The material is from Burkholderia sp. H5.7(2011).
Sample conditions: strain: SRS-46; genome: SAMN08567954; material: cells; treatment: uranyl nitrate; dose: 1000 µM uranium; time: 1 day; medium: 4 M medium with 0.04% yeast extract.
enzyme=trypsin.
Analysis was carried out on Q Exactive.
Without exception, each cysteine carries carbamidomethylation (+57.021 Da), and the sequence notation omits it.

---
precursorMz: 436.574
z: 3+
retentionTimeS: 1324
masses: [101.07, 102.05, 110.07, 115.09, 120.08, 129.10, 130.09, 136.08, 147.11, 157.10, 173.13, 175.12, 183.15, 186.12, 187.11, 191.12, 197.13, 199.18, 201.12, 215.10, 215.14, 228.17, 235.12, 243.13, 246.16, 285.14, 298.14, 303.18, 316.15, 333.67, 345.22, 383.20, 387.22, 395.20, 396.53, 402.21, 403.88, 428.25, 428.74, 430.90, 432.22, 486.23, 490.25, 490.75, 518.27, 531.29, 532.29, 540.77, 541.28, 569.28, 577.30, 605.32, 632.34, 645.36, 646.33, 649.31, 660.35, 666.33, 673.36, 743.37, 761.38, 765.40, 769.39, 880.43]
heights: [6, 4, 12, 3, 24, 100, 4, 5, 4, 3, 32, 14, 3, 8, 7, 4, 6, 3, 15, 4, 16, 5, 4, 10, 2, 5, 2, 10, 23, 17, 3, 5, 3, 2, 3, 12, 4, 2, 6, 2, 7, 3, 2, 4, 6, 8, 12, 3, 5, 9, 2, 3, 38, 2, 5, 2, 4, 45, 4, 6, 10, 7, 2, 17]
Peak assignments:
m/z 666.33: y5
m/z 316.15: internal TVD
m/z 333.67: y5(2+)
m/z 880.43: y7
m/z 175.12: y1
m/z 110.07: H immonium
m/z 303.18: y2
m/z 569.28: y4
m/z 765.40: y6
m/z 432.22: y3
m/z 101.07: Q immonium
m/z 228.17: b2
m/z 285.14: y4(2+)
m/z 383.20: y6(2+)
m/z 102.05: E immonium
m/z 540.77: y9(2+)
m/z 298.14: internal TVD-H2O
m/z 430.90: p-NH3(3+)
m/z 490.25: y8(2+)
m/z 649.31: y5-NH3
First choice: VKTVDVPHEQR
Probability: 0.99
Modified residues: none
Monoisotopic mass: 1306.6993 Da
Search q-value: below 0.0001
Precursor neutral mass: 1306.700 Da
Stretches of unproven order: V1-K2